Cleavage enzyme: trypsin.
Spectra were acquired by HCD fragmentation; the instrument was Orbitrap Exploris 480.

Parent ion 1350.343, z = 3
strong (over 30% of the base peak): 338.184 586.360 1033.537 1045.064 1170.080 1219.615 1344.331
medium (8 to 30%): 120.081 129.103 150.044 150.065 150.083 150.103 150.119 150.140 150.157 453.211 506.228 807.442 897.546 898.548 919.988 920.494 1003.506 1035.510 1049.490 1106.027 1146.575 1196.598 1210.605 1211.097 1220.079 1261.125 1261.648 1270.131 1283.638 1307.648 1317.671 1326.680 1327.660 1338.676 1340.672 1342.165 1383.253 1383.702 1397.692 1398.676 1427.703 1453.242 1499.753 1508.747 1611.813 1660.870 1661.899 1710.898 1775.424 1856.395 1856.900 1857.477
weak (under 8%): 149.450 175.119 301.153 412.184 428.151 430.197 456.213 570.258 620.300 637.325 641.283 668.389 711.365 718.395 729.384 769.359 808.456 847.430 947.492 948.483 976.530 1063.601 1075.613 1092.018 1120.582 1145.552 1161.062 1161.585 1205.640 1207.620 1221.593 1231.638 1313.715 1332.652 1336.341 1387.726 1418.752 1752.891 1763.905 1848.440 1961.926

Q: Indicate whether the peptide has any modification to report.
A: No, there is none to report.

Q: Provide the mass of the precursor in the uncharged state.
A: Result 4048.007 Da; calc: (m/z − 1.00728) × 3.

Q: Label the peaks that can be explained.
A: 338.18 -> y2, 1344.33 -> precursor-18^3, 1033.54 -> y9, 1045.06 -> y18^2, 1170.08 -> b22^2, 1219.62 -> b23^2, 1211.10 -> b23-17^2, 1856.90 -> b35^2 13C, 1397.69 -> y12, 1283.64 -> y11, 1106.03 -> b21^2, 1508.75 -> b28^2, 1611.81 -> y14, 1383.70 -> b26^2, 1326.68 -> b25^2, 1210.61 -> b23-18^2, 1196.60 -> y10, 920.49 -> y16^2 13C, 1710.90 -> y15, 807.44 -> y7, 1453.24 -> y25^2, 1317.67 -> b25-18^2, 1270.13 -> b24^2, 1499.75 -> b28-18^2, 919.99 -> y16^2, 1261.13 -> b24-18^2, 1856.40 -> b35^2, 1049.49 -> b20^2, 453.21 -> y3, 847.43 -> y15-17^2, 1387.73 -> y24^2, 175.12 -> y1, 412.18 -> b5-18, 641.28 -> b8-18, 570.26 -> b7-18, 718.40 -> y6-18, 1161.06 -> b22-18^2, 430.20 -> b5, 976.53 -> y17^2, 637.33 -> y5, 620.30 -> y5-17, 301.15 -> int(ASAA), 769.36 -> b9-18

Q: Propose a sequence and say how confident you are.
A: EASAAASAQLEDMVREVSDHLKVTLNSYPEAVIADYR
Reliability: confident, 99%

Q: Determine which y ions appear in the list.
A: y1, y2, y3, y5, y7, y9, y10, y11, y12, y14, y15, y16, y17, y18, y24 and y25.

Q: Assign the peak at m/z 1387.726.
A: m/z 1387.726: y24^2, the last 24 residues (VREVSDHLKVTLNSYPEAVIADYR), charge 2+.

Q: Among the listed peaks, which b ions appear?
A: b5, b20, b21, b22, b23, b24, b25, b26, b28 and b35.

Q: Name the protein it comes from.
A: Ferrous iron transport protein B (feoB, Q728N2, Nitratidesulfovibrio vulgaris), residues 226 to 262.